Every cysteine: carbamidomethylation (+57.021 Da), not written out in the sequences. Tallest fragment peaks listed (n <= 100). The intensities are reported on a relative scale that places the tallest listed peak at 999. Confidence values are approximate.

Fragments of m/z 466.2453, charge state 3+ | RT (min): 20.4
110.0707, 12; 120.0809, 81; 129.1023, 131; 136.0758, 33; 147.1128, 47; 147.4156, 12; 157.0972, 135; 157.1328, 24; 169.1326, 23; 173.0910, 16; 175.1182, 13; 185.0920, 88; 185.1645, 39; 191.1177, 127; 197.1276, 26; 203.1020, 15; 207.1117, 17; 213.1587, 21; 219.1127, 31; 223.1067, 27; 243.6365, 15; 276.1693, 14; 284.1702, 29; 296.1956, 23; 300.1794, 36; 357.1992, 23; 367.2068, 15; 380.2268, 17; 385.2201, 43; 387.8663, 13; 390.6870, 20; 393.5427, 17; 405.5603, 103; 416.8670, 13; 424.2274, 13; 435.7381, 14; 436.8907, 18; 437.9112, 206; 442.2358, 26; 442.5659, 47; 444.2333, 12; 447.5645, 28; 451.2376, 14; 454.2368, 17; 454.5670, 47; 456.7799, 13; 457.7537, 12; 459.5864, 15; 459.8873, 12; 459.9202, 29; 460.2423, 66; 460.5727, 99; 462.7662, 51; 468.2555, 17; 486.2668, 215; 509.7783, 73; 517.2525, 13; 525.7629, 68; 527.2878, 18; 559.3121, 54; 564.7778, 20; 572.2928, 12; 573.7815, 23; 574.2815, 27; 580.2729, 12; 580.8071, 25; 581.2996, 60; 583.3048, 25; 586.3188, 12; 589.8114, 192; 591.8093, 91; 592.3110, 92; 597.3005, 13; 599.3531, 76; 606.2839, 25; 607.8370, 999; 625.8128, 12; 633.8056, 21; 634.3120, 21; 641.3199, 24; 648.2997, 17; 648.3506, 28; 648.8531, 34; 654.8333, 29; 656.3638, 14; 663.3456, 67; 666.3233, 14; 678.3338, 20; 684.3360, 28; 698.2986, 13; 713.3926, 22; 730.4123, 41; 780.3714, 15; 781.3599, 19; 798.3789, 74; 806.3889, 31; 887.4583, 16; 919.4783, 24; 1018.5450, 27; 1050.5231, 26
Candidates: {"AFKYSSNLTTHK": 0.99}
Molecular formula: C63H97N17O19
Mass error: -0.4 ppm
Share of listed intensity explained: 39%
Bond coverage: 11 of 11
Annotated peaks:
y4	486.27
y10++	589.81
y1-H2O	129.10
a2	191.12
prec-NH3+++	460.57
imm(F)	120.08
y5	599.35
b7	798.38
y9++	525.76
y11++	663.35
prec-H2O+++	460.24
y10-NH3++	581.30
y11+++	442.57
y1	147.11
y3	385.22
y5++	300.18
imm(Y)	136.08
b2	219.11
y2	284.17
y11-NH3++	654.83
b6	684.34
y9	1050.52
y10-H2O++	580.81
y6++	357.20
y6	713.39
b7-H2O++	390.69
b7-NH3	781.36
y4-H2O	468.26
y10+++	393.54
y8	887.46
y4++	243.64
y3-H2O	367.21
b7-H2O	780.37
b6-H2O	666.32
b5	597.30
y9-NH3++	517.25
b5-NH3	580.27
y8++	444.23
b11++	625.81
imm(H)	110.07

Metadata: Recorded for this sample: run type: standard. Precursor fragmentation: HCD. These are synthetic peptides, not a digest.